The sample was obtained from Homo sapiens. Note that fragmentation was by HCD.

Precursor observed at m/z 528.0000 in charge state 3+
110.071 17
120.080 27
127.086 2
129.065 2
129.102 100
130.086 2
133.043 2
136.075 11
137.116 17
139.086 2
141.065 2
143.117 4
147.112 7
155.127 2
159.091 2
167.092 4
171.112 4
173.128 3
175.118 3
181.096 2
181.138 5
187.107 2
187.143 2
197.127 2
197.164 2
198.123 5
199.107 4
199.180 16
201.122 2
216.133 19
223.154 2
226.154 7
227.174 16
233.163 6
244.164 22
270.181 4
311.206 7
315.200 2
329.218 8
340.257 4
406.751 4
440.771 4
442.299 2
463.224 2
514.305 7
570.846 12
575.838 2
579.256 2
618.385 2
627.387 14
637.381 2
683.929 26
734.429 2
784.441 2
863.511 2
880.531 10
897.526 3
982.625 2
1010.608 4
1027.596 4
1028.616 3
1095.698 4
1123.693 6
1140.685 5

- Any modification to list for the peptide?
  None.

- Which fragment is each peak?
  129.102 y1-18, 120.080 imm. F, 683.929 y12^2, 244.164 y2, 216.133 b2, 199.180 internal-LI-28, 227.174 internal-LI, 570.846 y10^2, 880.531 y8, 329.218 b3, 311.206 b3-18, 226.154 y2-18, 514.305 y9^2, 147.112 y1, 1140.685 y10, 198.123 b2-18, 1027.596 y9, 340.257 internal-LIL, 440.771 y8^2, 199.107 b2-17, 130.086 y1-17, 618.385 y11-18^2, 315.200 y3, 442.299 b4, 863.511 y8-17

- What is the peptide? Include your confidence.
  SKLILFPRKPSAPK (99%)

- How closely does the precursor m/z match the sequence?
  The calculated m/z comes out at 527.9995, for an error of +1.0 ppm.

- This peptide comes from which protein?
  Large ribosomal subunit protein eL13 (RPL13, P26373), residues 122 to 135.

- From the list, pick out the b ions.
  b2, b3 and b4.

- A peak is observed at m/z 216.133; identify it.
  The peak at m/z 216.133 comes from b2, that is, the first 2 residues (SK), charge 1+.